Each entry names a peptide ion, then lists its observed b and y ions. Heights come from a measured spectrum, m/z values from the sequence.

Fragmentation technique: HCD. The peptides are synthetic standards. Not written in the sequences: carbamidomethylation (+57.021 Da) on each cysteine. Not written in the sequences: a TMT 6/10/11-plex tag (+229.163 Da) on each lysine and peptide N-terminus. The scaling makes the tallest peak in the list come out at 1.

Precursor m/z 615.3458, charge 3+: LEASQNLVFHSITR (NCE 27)
175.119	0.10 y1+
276.167	0.05 y2+
307.174	0.29 y5++
380.709	0.33 y6++
389.251	0.10 y3+
430.243	0.14 y7++
472.297	0.10 b2+
476.283	0.43 y4+
486.785	0.10 y8++
543.334	0.29 b3+
543.806	0.10 y9++
613.342	0.67 y5+
630.366	0.24 b4+
684.877	0.10 b10++
758.425	0.29 b5+
760.410	1.00 y6+
859.478	0.43 y7+
872.468	0.57 b6+
972.562	0.05 y8+
985.552	0.24 b7+
1084.620	0.10 b8+
1086.605	0.05 y9+

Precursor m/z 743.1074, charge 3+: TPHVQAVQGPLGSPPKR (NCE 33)
175.119	0.45 y1+
283.168	0.71 b3++
331.218	0.67 b1+
332.703	0.21 b4++
363.745	0.16 y4++
396.732	1.00 b5++
432.250	0.58 b6++
435.772	0.06 y6++
481.785	0.08 b7++
540.840	0.12 y8++
545.814	0.04 b8++
565.330	0.70 b3+
569.351	0.15 y9++
574.325	0.04 b9++
629.430	0.08 y3+
633.380	0.14 y10++
664.398	0.37 b4+
682.914	0.06 y11++
718.433	0.11 y12++
726.482	0.38 y4+
782.462	0.12 y13++
792.457	0.18 b5+
813.514	0.12 y5+
831.996	0.09 y14++
863.494	0.16 b6+
870.536	0.21 y6+
949.052	0.11 y16++
962.562	0.10 b7+
1080.673	0.28 y8+
1090.621	0.06 b8+
1137.694	0.49 y9+
1147.642	0.05 b9+
1265.753	0.28 y10+
1364.821	0.11 y11+
1435.858	0.13 y12+
1563.917	0.13 y13+

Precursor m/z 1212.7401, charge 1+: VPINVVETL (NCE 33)
233.150	0.01 y2+
329.239	1.00 b1+
426.291	0.09 b2+
539.375	0.19 b3+
653.418	0.39 b4+
752.487	0.37 b5+
851.555	0.22 b6+
884.509	0.08 y8+
980.598	0.18 b7+
1081.646	0.07 b8+

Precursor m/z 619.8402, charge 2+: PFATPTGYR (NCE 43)
175.119	1.00 y1+
327.223	0.04 b1+
338.182	0.07 y2+
395.204	0.15 y3+
474.291	0.53 b2+
496.251	0.05 y4+
545.328	0.80 b3+
593.304	0.41 y5+
646.376	0.84 b4+
694.352	0.12 y6+
765.389	0.17 y7+
844.477	0.08 b6+
901.498	0.07 b7+
912.457	0.16 y8+

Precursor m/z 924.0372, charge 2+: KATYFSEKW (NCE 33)
205.097	0.17 y1+
562.355	0.64 y2+
587.428	0.85 b1+
643.363	0.08 b7++
658.465	0.31 b2+
691.398	0.22 y3+
759.513	0.23 b3+
778.430	0.42 y4+
821.992	1.00 b8++
922.576	0.31 b4+
925.498	0.27 y5+
1069.645	0.27 b5+
1088.561	0.18 y6+
1156.677	0.12 b6+
1189.609	0.24 y7+
1260.646	0.44 y8+
1285.719	0.38 b7+

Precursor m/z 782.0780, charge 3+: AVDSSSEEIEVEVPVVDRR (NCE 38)
166.114	0.98 y2++
175.119	0.65 y1+
223.627	0.02 y3++
273.161	0.02 y4++
301.207	0.25 b1+
331.220	0.75 y2+
371.222	0.65 y6++
400.276	0.18 b2+
420.756	0.45 y7++
446.247	0.05 y3+
485.277	0.10 y8++
515.303	0.48 b3+
534.812	0.25 y9++
545.315	0.02 y4+
599.333	0.08 y10++
602.335	0.15 b4+
655.875	0.18 y11++
689.367	0.30 b5+
720.396	0.08 y12++
741.437	0.38 y6+
776.399	0.43 b6+
871.950	0.02 y15++
905.441	0.48 b7+
915.466	0.22 y16++
969.548	0.05 y8+
972.979	0.05 y17++
1022.513	0.05 y18++
1034.484	1.00 b8+
1068.616	0.05 y9+
1085.557	0.05 b18++
1147.568	0.18 b9+
1197.659	0.02 y10+
1276.611	0.22 b10+
1375.679	0.05 b11+
1504.722	0.05 b12+

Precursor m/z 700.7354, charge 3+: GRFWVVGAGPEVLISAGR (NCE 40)
175.119	0.33 y1+
222.150	0.14 b2++
232.140	0.06 y2+
287.192	0.03 b1+
295.684	0.07 b3++
303.178	0.10 y3+
388.724	0.20 b4++
390.210	0.34 y4+
438.258	0.20 b5++
443.293	0.06 b2+
471.274	0.04 y9++
487.792	0.12 b6++
503.294	0.41 y5+
516.303	0.33 b7++
535.304	0.02 y11++
551.822	0.18 b8++
580.332	0.41 b9++
616.378	0.61 y6+
628.859	0.07 b10++
693.380	1.00 b11++
715.446	0.47 y7+
742.914	0.38 b12++
776.440	0.12 b4+
799.456	0.14 b13++
844.489	0.23 y8+
855.998	0.02 b14++
875.509	0.17 b5+
899.514	0.02 b15++
907.507	0.01 y17++
941.541	0.29 y9+
963.544	0.06 b17++
974.577	0.09 b6+
998.563	0.31 y10+
1031.599	0.13 b7+
1069.600	0.12 y11+
1102.636	0.09 b8+
1126.621	0.48 y12+
1159.657	0.18 b9+
1225.690	0.24 y13+
1324.758	0.06 y14+
1385.753	0.07 b11+
1484.821	0.01 b12+
1510.838	0.03 y15+
1657.906	0.02 y16+

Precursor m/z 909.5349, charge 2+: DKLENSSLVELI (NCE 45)
132.102	0.06 y1+
245.186	0.07 y2+
345.197	0.18 b1+
473.297	0.09 y4+
573.332	0.72 b6++
616.848	1.00 b7++
673.390	0.25 b8++
702.455	0.07 b2+
722.924	0.06 b9++
787.445	0.02 b10++
815.539	0.04 b3+
944.582	0.06 b4+
1058.625	0.07 b5+
1145.657	0.04 b6+
1232.689	0.05 b7+
1345.773	0.02 b8+

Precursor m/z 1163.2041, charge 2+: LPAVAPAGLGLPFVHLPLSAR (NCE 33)
175.119	0.04 y1+
343.254	1.00 b1+
440.307	0.06 b2+
511.344	0.24 b3+
543.325	0.25 y5+
610.413	0.43 b4+
656.409	0.08 y6+
681.450	0.55 b5+
793.468	0.10 y7+
822.983	0.12 y16++
849.540	0.04 b7+
858.501	0.05 y17++
892.045	0.04 b16++
892.536	0.06 y8+
906.561	0.06 b8+
992.081	0.29 y20++
1076.667	0.05 b10+
1136.657	0.26 y10+
1189.751	0.09 b11+
1306.763	0.14 y12+
1476.869	0.07 y14+
1644.958	0.43 y16+
1669.999	0.04 b15+
1715.995	0.16 y17+
1983.154	0.14 y20+